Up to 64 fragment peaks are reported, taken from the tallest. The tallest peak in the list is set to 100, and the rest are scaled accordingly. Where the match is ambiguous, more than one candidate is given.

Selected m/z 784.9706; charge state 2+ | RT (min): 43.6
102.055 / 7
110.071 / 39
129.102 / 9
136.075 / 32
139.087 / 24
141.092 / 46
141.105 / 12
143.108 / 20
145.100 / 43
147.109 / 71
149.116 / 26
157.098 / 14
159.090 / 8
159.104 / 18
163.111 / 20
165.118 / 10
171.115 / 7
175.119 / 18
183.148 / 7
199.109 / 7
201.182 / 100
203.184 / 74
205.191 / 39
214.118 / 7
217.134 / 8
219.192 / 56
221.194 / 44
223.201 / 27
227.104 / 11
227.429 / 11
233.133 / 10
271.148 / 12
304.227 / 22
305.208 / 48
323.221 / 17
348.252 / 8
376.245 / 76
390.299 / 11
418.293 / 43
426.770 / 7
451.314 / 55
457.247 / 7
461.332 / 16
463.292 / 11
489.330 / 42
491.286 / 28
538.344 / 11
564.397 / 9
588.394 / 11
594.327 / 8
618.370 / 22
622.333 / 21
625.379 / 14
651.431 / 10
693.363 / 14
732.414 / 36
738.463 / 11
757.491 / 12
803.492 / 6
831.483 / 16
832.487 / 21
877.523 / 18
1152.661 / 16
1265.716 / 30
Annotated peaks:
102.055	imm E
305.208	intact tag
348.252	a1
376.245	b1
451.314	y1
461.332	a2
489.330	b2
538.344	y2
618.370	b3
625.379	y3
732.414	b4
738.463	y4
831.483	b5
Peptide matches:
1) (itraq8)-ALENVLSSK(itraq8) (prob. 0.99)
PTMs: an iTRAQ 8-plex tag on the N-terminus and an iTRAQ 8-plex tag on K9
Elemental formula: C55[13C]14H121N17[15N]2O21
Residues the ladder does not order: none

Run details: The origin of the sample is Capra hircus. The protease here was trypsin. Mass spectrometer: Q Exactive HF.